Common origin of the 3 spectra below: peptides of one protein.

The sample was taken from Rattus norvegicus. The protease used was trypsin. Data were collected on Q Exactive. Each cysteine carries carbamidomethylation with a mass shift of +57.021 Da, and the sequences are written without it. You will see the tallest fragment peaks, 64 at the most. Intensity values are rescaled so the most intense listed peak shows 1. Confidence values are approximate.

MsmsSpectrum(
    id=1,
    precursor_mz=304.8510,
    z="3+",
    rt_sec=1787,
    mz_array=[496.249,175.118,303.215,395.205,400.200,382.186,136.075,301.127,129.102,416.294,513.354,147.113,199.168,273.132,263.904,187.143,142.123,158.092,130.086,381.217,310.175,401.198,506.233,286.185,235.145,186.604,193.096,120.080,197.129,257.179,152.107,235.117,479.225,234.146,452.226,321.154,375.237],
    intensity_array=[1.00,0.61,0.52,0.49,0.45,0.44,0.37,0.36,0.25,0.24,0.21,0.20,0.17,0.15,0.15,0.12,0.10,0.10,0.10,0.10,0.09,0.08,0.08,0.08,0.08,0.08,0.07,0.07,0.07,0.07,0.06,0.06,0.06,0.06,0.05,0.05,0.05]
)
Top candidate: HYVPIKR
ID confidence: very strong, 99%
Fragment assignments:
* 136.08 = immonium Y
* 158.09 = y1-17
* 175.12 = y1
* 197.13 = VP internal
* 257.18 = y4^2
* 273.13 = a2
* 286.19 = y2-17
* 301.13 = b2
* 303.22 = y2
* 382.19 = b3-18
* 400.20 = b3
* 416.29 = y3
* 513.35 = y4

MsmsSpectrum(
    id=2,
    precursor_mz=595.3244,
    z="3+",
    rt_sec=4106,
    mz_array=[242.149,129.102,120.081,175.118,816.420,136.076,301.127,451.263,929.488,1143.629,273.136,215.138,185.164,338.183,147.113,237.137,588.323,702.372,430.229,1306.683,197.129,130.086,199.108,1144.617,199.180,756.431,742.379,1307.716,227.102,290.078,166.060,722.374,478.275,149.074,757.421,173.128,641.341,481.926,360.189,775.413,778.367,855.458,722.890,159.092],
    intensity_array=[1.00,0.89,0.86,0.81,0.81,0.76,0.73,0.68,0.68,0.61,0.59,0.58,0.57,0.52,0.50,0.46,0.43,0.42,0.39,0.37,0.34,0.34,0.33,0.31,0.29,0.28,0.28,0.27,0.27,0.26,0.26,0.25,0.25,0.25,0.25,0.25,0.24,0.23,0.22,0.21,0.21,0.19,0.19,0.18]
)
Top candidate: GAIVHYTILNNHIYR
ID confidence: very strong, 99%
Fragment assignments:
* 136.08 = immonium Y
* 175.12 = y1
* 197.13 = TI-18 internal
* 215.14 = TI internal
* 242.15 = b3
* 301.13 = HY internal
* 338.18 = y2
* 451.26 = y3
* 478.28 = b5
* 588.32 = y4
* 641.34 = b6
* 702.37 = y5
* 722.37 = y11^2
* 742.38 = b7
* 816.42 = y6
* 855.46 = b8
* 929.49 = y7
* 1143.63 = y9
* 1306.68 = y10

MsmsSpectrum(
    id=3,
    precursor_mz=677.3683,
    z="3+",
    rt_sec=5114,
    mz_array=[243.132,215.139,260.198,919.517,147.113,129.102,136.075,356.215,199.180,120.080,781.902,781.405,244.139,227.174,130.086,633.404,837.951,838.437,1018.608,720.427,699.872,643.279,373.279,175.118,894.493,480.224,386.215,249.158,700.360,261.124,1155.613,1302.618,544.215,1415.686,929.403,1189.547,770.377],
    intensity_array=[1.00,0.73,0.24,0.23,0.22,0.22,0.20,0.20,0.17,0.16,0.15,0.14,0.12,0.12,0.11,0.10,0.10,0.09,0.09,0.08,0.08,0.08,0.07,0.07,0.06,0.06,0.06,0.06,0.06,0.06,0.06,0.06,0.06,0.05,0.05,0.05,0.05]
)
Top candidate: IEILYGGEHVAQSPYILK
ID confidence: very strong, 99%
Fragment assignments:
* 129.10 = y1-18
* 130.09 = y1-17
* 136.08 = immonium Y
* 147.11 = y1
* 199.18 = IL-28 internal
* 215.14 = a2
* 227.17 = IL internal
* 243.13 = b2
* 260.20 = y2
* 261.12 = PY internal
* 356.22 = b3
* 373.28 = y3
* 633.40 = y5
* 699.87 = y13^2
* 720.43 = y6
* 781.41 = y14^2
* 781.90 = y14^2 isotope
* 837.95 = y15^2
* 894.49 = y16^2
* 919.52 = y8
* 1018.61 = y9

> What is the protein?
Protein O-glucosyltransferase 3 (Poglut3, Q566E5).

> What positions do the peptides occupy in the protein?
IEILYGGEHVAQSPYILK (116-133), GAIVHYTILNNHIYR (192-206), HYVPIKR (413-419).

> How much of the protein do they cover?
40 of 508 residues; coverage 8%.